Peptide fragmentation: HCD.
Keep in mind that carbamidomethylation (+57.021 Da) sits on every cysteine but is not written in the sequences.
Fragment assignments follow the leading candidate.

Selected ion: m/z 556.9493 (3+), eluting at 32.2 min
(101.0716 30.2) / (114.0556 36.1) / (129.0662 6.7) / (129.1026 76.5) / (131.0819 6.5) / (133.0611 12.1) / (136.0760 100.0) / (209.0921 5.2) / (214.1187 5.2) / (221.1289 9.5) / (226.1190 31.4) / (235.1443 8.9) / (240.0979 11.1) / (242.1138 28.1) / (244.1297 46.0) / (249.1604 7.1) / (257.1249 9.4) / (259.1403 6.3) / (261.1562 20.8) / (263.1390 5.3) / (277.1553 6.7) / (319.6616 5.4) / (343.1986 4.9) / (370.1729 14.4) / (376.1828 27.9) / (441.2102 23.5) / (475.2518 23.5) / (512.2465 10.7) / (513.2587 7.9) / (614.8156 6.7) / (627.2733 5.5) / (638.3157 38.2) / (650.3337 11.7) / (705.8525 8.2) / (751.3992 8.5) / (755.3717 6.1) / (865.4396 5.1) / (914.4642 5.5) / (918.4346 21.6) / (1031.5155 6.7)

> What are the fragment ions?
136.0760 is Imm-Y, 244.1297 is y2-NH3, 638.3157 is y5, 114.0556 is b1, 101.0716 is Imm-Q, 242.1138 is b2, 376.1828 is y3, 441.2102 is b4, 475.2518 is y4, 918.4346 is b8, 261.1562 is y2, 370.1729 is b3, 133.0611 is y1, 650.3337 is y11++, 512.2465 is b5, 257.1249 is int(QQ), 235.1443 is int(YV-CO), 751.3992 is y6, 705.8525 is y12-NH3++, 249.1604 is int(YL-CO), 1031.5155 is b9, 614.8156 is y10++, 277.1553 is int(YL), 131.0819 is y2++, 755.3717 is b7, 627.2733 is b6, 914.4642 is y7, 319.6616 is y5++, 263.1390 is int(YV), 214.1187 is a2, 343.1986 is int(VDK)

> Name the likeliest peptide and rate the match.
{"(+42.01)-AQQAADKYLYVDKN": "confident, 99%"}

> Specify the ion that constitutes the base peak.
m/z 136.0760 is assigned as Imm-Y, that is, the immonium ion of tyrosine.

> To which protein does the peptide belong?
Myosin-9 (MYH9, P35579), residues 2 to 15.

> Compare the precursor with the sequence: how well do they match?
The theoretical m/z is 556.9458, which gives an error of +6.3 ppm.